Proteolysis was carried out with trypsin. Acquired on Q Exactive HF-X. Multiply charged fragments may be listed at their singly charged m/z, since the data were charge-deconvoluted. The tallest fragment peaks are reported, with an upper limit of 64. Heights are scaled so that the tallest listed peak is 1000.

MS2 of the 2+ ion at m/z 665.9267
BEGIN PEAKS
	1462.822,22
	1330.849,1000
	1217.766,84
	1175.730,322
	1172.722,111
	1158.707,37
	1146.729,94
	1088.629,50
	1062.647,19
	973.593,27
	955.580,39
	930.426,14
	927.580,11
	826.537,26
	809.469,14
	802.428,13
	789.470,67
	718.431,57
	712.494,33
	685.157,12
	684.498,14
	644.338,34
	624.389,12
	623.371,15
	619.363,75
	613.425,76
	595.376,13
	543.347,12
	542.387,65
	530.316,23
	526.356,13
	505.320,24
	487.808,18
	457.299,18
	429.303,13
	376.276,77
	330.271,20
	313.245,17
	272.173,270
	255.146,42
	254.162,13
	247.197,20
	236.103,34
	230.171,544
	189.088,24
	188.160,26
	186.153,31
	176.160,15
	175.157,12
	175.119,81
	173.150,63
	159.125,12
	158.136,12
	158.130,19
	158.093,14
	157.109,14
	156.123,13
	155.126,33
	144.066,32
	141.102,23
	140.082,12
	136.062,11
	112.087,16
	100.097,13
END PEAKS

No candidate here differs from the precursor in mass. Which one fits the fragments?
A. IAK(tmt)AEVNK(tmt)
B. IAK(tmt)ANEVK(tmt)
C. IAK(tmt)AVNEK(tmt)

C, which is IAK(tmt)AVNEK(tmt).

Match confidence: 0.99
Explained peaks: 230.171 [intact tag] | 376.276 [y1] | 505.320 [y2] | 542.387 [b3] | 613.425 [b4] | 619.363 [y3] | 684.498 [a5] | 712.494 [b5] | 718.431 [y4] | 789.470 [y5] | 826.537 [b6] | 927.580 [a7] | 955.580 [b7] | 1146.729 [y6] | 1217.766 [y7] | 1330.849 [p]